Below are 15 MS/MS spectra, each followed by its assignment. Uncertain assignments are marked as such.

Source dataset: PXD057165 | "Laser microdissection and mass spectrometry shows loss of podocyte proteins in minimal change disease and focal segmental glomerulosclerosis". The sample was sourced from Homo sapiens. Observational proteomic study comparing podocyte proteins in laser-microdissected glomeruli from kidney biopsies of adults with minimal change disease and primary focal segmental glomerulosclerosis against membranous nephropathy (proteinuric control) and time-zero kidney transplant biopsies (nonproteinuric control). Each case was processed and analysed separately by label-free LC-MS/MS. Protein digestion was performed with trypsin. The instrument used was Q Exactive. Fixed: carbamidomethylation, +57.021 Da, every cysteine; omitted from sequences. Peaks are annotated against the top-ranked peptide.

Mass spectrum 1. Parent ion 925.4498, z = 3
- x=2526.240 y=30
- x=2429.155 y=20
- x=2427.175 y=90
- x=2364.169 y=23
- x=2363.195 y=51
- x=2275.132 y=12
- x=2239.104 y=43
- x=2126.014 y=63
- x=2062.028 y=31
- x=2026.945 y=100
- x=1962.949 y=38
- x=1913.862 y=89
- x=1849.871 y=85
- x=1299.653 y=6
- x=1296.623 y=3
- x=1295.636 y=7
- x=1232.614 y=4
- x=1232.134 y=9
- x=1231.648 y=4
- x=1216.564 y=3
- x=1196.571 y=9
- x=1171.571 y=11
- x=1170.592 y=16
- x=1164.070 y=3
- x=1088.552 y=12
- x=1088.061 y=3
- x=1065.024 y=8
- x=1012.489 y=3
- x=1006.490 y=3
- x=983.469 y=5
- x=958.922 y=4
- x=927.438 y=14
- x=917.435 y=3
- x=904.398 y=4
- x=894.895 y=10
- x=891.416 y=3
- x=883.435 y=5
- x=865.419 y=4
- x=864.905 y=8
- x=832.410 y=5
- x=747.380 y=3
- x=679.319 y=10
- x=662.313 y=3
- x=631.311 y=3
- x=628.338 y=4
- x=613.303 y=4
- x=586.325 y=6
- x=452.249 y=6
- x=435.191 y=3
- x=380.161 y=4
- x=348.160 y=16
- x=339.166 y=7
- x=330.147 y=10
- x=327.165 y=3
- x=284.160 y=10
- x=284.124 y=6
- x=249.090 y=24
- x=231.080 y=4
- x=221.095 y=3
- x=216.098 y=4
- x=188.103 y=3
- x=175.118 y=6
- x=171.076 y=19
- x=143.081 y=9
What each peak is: no assignments
Interpretation: not identified
Neutral mass: 2773.328 Da

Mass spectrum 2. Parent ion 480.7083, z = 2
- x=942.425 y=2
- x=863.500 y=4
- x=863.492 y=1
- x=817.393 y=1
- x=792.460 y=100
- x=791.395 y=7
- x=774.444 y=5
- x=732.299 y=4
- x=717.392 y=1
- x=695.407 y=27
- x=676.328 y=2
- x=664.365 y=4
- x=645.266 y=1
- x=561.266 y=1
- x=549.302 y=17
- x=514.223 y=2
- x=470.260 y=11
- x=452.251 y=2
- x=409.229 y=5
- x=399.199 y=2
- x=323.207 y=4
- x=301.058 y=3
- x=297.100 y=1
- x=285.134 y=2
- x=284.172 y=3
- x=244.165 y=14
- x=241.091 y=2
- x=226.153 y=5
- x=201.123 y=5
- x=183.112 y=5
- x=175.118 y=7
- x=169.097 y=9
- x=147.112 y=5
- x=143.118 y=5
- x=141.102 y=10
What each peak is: 147.11 y1 +K, 284.17 y2 +H, 399.20 y3 +D, 514.22 y4 +D, 645.27 y5 +M, 732.30 y6 +S, 201.12 a2
Interpretation: EVSMDDHK (90%)
Chemical formula: C38H61N11O16S; Precursor error: +0.2 ppm; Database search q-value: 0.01; Taxon: Homo sapiens; Neutral mass: 959.402 Da

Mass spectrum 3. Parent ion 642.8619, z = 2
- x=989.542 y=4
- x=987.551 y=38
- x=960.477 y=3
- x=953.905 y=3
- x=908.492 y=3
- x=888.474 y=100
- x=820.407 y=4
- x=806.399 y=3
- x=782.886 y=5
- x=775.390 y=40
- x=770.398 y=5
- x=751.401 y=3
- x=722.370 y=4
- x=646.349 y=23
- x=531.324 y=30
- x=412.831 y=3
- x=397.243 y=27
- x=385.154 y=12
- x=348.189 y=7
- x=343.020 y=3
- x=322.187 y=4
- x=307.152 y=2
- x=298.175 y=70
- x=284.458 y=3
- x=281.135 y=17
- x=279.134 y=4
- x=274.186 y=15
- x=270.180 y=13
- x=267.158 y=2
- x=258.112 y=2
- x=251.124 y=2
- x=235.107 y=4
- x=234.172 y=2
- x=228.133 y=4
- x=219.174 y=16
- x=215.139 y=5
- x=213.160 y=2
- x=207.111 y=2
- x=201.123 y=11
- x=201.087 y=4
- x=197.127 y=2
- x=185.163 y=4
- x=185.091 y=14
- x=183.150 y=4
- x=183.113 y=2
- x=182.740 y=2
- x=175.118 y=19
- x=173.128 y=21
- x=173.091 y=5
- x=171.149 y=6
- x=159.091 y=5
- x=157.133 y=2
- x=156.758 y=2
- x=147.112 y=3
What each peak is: 175.12 y1 +R, 531.32 y5, 646.35 y6 +D, 775.39 y7 +E, 888.47 y8 +L, 987.55 y9 +V, 185.09 b2 +[Acetyl]-AA, 298.18 b3 +L, 397.24 b4 +V, 270.18 a3, 185.16 int. LV-CO, 213.16 int. LV
Interpretation: [Acetyl]-AALVLEDGSVLR (95%)
Chemical formula: C56H97N15O19; Precursor error: +0.6 ppm; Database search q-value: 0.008; Taxon: Homo sapiens; Neutral mass: 1283.709 Da

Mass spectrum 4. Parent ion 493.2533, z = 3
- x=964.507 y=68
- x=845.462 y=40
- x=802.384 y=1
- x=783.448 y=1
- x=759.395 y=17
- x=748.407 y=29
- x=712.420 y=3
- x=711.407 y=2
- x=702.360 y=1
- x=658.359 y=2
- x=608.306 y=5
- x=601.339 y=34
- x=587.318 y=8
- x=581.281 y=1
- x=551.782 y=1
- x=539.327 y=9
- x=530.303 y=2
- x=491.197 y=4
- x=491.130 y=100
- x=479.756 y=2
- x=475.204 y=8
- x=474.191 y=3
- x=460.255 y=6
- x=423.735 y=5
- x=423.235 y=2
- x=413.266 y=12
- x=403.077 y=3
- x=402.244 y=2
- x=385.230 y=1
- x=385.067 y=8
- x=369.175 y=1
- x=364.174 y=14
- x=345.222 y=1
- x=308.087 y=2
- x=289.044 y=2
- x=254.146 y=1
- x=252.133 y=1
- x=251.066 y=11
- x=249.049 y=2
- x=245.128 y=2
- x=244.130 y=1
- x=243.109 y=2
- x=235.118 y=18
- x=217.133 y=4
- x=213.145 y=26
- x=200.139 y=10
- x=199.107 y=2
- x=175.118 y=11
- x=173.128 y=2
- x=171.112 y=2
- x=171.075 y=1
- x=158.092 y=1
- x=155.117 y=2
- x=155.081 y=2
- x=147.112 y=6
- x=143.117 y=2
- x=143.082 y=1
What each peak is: no assignments
Interpretation: no confident match
Neutral mass: 1476.738 Da

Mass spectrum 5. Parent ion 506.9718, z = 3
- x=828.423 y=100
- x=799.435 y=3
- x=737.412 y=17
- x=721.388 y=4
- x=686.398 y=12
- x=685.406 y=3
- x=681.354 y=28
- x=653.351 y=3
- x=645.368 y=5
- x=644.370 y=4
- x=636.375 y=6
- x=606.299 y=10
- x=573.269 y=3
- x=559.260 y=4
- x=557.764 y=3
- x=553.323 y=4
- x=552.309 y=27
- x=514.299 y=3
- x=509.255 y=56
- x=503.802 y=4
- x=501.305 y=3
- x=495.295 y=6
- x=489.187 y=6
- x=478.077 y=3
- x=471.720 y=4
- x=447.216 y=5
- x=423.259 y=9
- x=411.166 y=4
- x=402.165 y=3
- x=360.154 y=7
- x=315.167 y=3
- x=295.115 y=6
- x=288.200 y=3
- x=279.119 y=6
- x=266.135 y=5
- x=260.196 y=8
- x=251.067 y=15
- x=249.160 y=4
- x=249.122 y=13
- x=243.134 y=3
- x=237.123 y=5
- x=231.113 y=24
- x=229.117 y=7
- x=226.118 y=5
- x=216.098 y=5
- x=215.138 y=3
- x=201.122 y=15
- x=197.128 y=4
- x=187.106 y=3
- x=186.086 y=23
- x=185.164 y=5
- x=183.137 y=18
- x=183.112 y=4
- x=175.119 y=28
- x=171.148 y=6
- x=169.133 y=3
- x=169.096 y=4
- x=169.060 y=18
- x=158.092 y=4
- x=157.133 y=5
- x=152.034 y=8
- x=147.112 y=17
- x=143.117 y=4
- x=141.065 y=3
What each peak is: no assignments
Interpretation: unassigned
Neutral mass: 1517.894 Da

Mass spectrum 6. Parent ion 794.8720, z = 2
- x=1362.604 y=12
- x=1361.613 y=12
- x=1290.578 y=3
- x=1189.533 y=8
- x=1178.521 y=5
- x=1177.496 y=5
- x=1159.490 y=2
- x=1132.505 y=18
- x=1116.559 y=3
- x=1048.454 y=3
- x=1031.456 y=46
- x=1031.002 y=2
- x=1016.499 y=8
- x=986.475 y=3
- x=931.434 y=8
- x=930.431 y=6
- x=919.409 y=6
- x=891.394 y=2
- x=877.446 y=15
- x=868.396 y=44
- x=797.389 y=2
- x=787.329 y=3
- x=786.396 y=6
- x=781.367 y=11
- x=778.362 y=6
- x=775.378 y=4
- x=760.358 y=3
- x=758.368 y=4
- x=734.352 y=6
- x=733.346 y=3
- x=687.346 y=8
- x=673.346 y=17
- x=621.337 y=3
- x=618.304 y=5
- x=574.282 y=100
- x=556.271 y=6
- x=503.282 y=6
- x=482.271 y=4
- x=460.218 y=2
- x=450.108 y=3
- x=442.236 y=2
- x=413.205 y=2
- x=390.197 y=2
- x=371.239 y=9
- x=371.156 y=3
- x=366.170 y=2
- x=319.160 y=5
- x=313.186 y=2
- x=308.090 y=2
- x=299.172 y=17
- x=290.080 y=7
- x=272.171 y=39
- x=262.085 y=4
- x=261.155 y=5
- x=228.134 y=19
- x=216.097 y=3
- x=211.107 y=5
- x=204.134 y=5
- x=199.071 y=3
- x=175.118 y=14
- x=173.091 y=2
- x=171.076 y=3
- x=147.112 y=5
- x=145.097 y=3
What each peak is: no assignments
Interpretation: unassigned
Neutral mass: 1587.729 Da

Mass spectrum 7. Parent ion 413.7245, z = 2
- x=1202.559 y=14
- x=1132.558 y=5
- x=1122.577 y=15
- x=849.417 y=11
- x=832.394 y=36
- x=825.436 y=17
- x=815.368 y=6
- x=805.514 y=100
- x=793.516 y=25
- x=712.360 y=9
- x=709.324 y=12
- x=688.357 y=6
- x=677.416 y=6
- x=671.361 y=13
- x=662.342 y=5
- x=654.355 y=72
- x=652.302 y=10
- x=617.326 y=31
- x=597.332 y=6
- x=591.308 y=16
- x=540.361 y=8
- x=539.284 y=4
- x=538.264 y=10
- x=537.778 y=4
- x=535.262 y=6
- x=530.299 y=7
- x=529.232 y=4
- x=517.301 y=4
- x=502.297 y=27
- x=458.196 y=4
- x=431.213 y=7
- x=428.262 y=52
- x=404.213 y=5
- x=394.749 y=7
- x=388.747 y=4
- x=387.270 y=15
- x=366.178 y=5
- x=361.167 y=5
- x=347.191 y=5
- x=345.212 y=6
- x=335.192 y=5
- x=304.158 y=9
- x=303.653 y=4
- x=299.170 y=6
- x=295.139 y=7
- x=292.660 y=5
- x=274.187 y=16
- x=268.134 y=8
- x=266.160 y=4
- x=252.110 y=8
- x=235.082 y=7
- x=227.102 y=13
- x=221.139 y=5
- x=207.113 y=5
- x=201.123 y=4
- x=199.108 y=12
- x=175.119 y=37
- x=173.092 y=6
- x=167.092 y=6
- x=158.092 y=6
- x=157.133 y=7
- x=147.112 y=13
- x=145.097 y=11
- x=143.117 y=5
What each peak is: no assignments
Interpretation: none found
Neutral mass: 825.434 Da

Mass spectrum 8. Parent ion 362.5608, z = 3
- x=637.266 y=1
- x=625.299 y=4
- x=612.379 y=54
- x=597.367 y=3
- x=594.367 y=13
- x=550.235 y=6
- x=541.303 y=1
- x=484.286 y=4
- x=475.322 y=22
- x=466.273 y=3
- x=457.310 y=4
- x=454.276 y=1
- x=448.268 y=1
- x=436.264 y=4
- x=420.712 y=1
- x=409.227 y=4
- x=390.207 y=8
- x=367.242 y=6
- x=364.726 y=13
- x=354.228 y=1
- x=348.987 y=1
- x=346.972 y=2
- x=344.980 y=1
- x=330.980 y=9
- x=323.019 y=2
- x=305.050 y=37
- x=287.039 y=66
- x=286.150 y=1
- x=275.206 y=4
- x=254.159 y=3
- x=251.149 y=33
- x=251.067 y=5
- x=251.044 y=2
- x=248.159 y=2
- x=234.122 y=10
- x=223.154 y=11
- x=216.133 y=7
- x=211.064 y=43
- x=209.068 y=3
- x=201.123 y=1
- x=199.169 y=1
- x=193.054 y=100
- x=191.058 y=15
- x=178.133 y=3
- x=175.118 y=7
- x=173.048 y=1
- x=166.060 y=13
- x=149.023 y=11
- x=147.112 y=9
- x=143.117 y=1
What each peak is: 147.11 y1 +K, 248.16 y2 +T, 448.27 y4 +TV, 254.16 b2 +RP, 367.24 b3 +I, 175.12 b3-H2O++
Interpretation: RPILSATVTK (35%)
Neutral mass: 1084.661 Da

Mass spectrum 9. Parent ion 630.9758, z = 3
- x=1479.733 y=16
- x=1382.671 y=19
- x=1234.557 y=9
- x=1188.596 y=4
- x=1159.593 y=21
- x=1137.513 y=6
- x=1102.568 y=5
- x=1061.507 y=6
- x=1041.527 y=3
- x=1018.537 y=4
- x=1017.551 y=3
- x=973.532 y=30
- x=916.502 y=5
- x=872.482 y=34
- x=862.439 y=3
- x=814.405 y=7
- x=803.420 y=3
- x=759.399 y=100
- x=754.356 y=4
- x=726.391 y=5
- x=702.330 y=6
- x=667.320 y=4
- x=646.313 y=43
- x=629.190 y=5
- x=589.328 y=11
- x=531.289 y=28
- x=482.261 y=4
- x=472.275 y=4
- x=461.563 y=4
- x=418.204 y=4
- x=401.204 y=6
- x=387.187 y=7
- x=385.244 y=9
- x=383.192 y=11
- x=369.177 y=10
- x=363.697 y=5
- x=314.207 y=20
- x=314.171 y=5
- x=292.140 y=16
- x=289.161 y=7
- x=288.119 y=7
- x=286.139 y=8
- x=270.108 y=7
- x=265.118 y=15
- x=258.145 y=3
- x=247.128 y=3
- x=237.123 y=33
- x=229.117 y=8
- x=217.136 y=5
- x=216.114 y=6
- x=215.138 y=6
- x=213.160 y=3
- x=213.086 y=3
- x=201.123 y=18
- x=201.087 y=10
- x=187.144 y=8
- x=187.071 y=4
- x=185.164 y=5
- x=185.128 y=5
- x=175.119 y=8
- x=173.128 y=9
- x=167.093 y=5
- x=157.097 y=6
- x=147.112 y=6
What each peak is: no assignments
Interpretation: no reliable match
Neutral mass: 1889.906 Da

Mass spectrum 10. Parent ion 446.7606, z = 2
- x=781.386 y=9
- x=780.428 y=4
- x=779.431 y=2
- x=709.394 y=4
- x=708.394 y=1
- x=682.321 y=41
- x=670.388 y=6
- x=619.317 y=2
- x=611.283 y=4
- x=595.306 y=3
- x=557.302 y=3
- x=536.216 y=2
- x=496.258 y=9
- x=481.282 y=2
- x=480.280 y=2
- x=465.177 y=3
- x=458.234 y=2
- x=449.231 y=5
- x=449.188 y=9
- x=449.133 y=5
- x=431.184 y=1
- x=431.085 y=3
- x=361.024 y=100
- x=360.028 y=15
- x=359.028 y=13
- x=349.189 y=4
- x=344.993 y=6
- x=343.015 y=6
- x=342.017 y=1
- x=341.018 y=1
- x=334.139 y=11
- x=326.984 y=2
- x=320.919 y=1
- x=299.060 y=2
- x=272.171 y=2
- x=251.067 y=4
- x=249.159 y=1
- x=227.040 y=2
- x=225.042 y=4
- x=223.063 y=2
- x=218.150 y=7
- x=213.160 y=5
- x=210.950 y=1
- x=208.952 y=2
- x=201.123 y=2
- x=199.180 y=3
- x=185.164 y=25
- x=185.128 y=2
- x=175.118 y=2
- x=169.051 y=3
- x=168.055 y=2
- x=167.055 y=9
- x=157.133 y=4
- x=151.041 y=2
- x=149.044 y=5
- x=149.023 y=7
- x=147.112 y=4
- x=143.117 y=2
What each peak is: 147.11 y1 +K, 480.28 y4 +YGI, 595.31 y5 +D, 708.39 y6 +I, 779.43 y7 +A, 185.13 b2 +LA, 157.13 a2
Interpretation: LAIDYGIK (55%); else LALDYGIK (20%)
These differ only by I and L, which have the same mass.
Neutral mass: 891.507 Da

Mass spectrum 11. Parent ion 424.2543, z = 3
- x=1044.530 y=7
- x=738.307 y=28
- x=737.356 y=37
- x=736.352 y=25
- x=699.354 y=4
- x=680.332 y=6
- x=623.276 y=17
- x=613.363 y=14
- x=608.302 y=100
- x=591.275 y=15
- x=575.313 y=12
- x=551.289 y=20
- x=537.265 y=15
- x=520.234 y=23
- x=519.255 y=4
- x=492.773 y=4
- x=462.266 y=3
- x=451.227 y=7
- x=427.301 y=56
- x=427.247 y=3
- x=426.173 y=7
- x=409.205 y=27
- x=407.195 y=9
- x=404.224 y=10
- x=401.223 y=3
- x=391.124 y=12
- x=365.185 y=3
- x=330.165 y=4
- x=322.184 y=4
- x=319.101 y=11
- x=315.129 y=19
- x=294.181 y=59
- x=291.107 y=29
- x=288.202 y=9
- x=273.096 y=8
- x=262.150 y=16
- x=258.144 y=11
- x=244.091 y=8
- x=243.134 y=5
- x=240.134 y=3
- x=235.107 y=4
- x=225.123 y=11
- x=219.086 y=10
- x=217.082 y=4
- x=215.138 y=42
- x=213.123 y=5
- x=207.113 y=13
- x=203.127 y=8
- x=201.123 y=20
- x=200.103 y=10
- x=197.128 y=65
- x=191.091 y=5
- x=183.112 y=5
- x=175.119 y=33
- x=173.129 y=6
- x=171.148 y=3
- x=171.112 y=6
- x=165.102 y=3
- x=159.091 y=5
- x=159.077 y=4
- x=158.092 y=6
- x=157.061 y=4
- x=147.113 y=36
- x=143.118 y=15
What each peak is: no assignments
Interpretation: unidentified
Neutral mass: 1269.741 Da

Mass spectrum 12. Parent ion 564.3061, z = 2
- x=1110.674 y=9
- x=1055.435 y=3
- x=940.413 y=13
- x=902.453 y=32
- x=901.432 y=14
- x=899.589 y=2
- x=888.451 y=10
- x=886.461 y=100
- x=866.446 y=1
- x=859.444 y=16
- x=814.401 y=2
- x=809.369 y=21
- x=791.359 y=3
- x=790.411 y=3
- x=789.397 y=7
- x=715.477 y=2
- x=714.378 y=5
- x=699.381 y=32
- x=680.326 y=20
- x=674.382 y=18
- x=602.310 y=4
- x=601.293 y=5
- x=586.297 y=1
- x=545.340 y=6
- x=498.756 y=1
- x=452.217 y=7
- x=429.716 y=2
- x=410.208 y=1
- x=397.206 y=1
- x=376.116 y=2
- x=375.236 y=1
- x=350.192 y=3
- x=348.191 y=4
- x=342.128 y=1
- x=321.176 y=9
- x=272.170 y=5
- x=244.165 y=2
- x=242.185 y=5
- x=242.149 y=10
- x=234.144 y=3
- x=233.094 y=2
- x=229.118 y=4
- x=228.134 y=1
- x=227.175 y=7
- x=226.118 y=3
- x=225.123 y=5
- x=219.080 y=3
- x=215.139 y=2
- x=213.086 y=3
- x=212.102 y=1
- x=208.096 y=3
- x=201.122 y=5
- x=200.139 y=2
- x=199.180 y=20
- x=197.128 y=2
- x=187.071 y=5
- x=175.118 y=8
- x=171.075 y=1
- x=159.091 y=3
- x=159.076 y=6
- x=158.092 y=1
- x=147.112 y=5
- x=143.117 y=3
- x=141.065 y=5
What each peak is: 175.12 y1 +R, 699.38 y7, 350.19 y7++, 814.40 y8 +D, 901.43 y9 +S, 227.18 b2 +LI, 158.09 y1-NH3, 498.76 y10-H2O++, 199.18 a2
Interpretation: LISDPAGELGR (60%)
Neutral mass: 1126.598 Da

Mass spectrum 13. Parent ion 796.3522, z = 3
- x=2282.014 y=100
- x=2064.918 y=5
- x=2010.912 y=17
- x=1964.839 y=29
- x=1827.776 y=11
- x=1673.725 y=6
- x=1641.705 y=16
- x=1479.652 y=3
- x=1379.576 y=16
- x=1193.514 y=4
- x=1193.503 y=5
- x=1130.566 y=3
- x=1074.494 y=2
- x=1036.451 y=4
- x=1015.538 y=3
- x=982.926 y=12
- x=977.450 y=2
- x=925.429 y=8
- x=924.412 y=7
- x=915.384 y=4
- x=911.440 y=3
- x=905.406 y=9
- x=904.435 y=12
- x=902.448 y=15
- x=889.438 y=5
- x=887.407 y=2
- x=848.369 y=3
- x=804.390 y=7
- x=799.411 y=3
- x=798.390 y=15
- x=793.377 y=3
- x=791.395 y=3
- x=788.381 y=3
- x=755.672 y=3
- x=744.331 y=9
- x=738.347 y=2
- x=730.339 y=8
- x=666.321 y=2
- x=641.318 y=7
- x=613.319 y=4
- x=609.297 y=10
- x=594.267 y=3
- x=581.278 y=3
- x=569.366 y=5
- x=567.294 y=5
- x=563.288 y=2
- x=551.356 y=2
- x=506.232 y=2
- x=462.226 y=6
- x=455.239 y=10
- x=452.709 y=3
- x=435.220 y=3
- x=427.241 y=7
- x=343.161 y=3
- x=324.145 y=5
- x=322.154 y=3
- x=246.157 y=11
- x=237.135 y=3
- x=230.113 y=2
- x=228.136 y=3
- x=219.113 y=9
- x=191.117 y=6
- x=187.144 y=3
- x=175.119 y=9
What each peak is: no assignments
Interpretation: no peptide assigned
Neutral mass: 2386.035 Da

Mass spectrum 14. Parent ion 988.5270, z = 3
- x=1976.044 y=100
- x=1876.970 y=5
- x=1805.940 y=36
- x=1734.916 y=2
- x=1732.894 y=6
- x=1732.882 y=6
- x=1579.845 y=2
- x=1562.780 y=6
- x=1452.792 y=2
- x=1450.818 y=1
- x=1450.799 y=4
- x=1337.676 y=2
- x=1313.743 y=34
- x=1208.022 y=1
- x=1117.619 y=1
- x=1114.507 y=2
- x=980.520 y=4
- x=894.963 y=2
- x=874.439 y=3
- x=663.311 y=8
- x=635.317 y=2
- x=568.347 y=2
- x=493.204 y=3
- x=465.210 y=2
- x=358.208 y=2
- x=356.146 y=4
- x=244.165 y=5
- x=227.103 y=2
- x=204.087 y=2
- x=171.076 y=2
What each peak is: no assignments
Interpretation: not identified
Neutral mass: 2962.559 Da

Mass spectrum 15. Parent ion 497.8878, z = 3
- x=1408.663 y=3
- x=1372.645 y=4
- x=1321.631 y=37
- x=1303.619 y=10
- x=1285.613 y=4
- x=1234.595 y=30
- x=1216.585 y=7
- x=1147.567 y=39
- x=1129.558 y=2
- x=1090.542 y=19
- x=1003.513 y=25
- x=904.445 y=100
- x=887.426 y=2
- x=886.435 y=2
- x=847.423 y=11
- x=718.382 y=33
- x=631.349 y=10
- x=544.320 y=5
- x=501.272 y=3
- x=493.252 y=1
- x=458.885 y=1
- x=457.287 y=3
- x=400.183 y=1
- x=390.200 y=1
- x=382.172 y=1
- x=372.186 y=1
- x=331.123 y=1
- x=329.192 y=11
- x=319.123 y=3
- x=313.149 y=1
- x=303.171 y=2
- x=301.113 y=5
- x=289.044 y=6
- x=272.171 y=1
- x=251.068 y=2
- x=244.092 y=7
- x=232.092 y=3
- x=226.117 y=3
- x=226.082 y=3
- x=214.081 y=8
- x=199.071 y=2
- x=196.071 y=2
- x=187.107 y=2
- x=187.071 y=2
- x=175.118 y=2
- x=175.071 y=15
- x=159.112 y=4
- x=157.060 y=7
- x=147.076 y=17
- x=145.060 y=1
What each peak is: no assignments
Interpretation: unidentified
Neutral mass: 1490.642 Da